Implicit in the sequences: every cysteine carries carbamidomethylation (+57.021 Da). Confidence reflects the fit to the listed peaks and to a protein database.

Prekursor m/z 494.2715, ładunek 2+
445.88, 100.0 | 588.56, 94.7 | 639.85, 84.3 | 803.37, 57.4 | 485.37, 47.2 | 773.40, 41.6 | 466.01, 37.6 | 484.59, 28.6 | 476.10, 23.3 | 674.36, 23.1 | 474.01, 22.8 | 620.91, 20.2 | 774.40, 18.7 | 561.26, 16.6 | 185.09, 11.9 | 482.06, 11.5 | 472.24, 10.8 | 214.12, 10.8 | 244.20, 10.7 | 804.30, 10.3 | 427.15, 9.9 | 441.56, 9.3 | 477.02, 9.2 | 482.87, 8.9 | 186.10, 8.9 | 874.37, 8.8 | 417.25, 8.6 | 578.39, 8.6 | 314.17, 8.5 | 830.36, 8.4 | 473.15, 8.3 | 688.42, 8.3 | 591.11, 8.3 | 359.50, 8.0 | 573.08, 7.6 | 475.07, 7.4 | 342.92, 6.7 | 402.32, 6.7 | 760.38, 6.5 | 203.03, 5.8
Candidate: LAELDTTPK
Chance of being right: 99%
PTMs: none
Formula: C43H74N10O16
Theoretical neutral mass: 986.5284 Da
Matched intensity: 25%
Bonds covered: 5 of 8
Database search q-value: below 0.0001
Measured neutral mass: 986.528 Da
Peak annotations:
m/z 803.37: y7
m/z 485.37: precursor-H2O^2
m/z 674.36: y6
m/z 561.26: y5
m/z 185.09: b2
m/z 244.20: y2
m/z 804.30: y7 M+1
m/z 427.15: b4
m/z 874.37: y8
m/z 314.17: b3
m/z 402.32: y7^2

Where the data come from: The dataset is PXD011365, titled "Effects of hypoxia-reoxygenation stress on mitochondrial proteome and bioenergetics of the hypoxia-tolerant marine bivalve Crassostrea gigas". Organism of origin: Magallana gigas. Recorded for this sample: material: gill mitochondria; extract: phosphoprotein-enriched mitochondrial proteins. Proteins were proteolysed with trypsin. Fragment masses are of low resolution, good to about 0.5 m/z.